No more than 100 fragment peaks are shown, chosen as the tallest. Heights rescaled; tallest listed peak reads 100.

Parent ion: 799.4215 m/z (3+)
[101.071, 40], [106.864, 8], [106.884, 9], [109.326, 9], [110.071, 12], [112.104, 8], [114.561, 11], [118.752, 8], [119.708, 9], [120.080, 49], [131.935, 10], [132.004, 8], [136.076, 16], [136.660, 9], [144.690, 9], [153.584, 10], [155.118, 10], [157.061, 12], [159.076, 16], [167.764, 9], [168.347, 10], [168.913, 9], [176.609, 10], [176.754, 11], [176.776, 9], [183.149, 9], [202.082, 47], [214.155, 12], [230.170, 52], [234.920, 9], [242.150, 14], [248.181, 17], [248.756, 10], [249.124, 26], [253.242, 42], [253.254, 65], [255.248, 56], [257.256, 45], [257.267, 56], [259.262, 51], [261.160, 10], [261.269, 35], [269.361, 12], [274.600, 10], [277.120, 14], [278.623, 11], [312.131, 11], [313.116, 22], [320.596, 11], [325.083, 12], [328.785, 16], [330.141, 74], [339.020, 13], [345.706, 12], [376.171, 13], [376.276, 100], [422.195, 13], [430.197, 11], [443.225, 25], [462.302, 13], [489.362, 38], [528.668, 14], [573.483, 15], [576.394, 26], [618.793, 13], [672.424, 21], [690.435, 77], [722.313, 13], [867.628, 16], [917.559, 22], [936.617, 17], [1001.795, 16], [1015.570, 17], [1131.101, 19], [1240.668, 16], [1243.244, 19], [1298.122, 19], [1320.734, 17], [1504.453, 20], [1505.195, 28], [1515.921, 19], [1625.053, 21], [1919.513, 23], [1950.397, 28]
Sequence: SNQLIEFLSSSDASNLNSIK(tmt), very likely, 90%
Formula: C100[13C]4H171N26[15N]O37
Monoisotopic mass: 2395.2434 Da
What each peak is: 376.28 y1; 690.44 y4; 330.14 b3; 230.17 tag ion; 120.08 immonium F; 202.08 b2; 101.07 immonium Q; 489.36 y2; 576.39 y3; 443.23 b4; 917.56 y6; 313.12 b3-NH3; 672.42 y4-H2O; 312.13 b3-H2O

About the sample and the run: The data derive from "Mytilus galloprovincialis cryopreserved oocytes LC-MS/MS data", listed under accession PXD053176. Organism of origin: Mytilus galloprovincialis. The sample: material: oocytes; multiplexed conditions: seawater control, DMSO 1.5 M, ethylene glycol 1.5 M, each cryoprotectant with flash freezing or monitored slow freezing; fraction: 5. Enzymatic digestion was performed using trypsin. Instrument | LTQ Orbitrap Elite.